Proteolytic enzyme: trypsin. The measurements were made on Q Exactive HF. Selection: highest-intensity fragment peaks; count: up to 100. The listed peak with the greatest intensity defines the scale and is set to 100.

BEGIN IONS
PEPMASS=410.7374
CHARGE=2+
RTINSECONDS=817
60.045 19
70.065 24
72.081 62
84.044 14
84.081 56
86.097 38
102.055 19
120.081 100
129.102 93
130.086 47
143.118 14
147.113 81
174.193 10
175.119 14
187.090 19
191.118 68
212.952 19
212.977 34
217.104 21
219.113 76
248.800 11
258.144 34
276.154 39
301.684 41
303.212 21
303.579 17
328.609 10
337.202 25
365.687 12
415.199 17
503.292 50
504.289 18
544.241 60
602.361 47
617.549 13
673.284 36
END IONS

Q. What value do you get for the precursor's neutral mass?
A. The calculation (m/z − 1.00728) × 2 returns 819.460 Da.

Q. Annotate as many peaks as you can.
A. immonium F (120.081); b2 (219.113); a2 (191.118); immonium V (72.081); immonium K-NH3 (84.081); y4 (503.292); y5 (602.361); y5++ (301.684); y6++ (337.202); y2 (303.212); immonium E (102.055); y1 (175.119); immonium E-H2O (84.044)

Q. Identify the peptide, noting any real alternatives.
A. FAVAEKR, 95%

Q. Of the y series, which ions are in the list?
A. y1, y2, y4, y5 and y6.

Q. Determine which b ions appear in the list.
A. b2.